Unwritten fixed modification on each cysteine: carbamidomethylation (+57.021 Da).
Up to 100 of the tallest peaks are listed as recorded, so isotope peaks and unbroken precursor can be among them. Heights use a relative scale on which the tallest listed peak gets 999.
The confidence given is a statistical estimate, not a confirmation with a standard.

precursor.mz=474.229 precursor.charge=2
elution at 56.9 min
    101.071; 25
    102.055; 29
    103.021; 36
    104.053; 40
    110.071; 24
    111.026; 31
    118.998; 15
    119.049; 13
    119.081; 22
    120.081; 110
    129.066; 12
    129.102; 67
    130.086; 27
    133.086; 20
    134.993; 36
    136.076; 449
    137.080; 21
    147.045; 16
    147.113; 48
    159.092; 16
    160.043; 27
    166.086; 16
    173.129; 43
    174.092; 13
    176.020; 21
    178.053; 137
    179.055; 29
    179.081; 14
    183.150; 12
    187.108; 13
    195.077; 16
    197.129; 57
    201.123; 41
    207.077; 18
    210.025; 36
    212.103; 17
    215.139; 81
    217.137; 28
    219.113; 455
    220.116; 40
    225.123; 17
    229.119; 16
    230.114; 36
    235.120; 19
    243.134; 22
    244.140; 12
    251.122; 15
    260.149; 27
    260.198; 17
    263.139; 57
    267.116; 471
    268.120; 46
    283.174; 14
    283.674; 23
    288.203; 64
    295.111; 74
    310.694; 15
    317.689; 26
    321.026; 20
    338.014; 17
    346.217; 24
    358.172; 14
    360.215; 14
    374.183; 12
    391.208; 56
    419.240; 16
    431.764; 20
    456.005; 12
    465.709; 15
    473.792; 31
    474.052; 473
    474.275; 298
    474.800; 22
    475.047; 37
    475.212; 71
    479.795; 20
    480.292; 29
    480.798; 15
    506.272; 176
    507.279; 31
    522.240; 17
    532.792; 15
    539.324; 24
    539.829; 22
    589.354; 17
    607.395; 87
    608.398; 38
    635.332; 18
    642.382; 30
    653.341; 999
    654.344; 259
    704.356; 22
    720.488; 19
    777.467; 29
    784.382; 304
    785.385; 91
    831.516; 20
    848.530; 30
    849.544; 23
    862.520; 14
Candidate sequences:
1. YMFSRPF: 99%
Calculated mass: 946.4371 Da
Explained intensity: 49%
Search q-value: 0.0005
Protein match: Large ribosomal subunit protein eL21 (RPL21, P46778)
Residues: 13-19
Taxon: Homo sapiens
Observed mass: 946.443 Da
Specificity: one end was not made by the enzyme
Order not fixed by the main ion series: none
Peak annotations: 166.086 = y1; 263.139 = y2; 419.240 = y3; 506.272 = y4; 653.341 = y5; 784.382 = y6; 295.111 = b2; 635.332 = y5-H2O; 267.116 = a2; 465.709 = precursor-NH3++; 244.140 = SR internal; 391.208 = FSR internal; 104.053 = immonium M; 120.081 = immonium F; 136.076 = immonium Y; 137.080 = immonium Y isotope; 268.120 = a2 isotope; 507.279 = y4 isotope; 654.344 = y5 isotope; 785.385 = y6 isotope

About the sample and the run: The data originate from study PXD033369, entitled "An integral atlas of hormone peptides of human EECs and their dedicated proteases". This one is from Homo sapiens. The sample: genotype: PCSK1 and PCSK2 double knockout. The sample was digested using trypsin. Tandem mass spectra were obtained on Orbitrap Exploris 480.